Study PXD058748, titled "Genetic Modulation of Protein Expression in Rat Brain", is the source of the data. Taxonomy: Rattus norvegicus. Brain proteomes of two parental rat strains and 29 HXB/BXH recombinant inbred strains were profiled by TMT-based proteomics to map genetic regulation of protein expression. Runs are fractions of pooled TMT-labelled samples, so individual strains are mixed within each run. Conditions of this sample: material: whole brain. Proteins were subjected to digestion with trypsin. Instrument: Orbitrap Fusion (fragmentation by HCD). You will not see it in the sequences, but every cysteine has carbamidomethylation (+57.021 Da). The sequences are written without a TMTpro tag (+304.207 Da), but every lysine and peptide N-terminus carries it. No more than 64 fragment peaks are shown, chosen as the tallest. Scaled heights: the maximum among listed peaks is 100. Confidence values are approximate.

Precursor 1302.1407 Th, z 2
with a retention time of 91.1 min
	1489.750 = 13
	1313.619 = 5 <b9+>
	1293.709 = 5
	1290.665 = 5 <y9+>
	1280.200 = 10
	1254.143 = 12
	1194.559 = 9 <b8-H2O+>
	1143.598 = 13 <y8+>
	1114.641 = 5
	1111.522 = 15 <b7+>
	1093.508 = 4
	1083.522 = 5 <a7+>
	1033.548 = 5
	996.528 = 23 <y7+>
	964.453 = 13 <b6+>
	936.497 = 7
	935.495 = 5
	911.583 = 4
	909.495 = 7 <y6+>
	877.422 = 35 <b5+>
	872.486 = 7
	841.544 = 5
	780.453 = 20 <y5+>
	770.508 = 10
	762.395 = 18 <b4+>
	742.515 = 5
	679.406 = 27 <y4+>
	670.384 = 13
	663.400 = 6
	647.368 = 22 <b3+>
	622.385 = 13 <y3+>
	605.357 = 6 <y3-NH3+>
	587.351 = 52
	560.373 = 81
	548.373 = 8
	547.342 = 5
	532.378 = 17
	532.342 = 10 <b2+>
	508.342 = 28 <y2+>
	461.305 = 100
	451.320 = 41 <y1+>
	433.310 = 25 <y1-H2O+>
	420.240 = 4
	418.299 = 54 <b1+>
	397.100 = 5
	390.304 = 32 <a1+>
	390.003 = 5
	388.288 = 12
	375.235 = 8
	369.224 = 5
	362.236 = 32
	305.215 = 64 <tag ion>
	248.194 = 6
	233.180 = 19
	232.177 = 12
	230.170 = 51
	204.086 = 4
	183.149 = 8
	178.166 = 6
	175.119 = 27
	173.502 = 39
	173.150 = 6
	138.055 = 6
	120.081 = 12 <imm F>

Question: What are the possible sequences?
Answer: INDDDSFTTFFSETGNGK, 0.99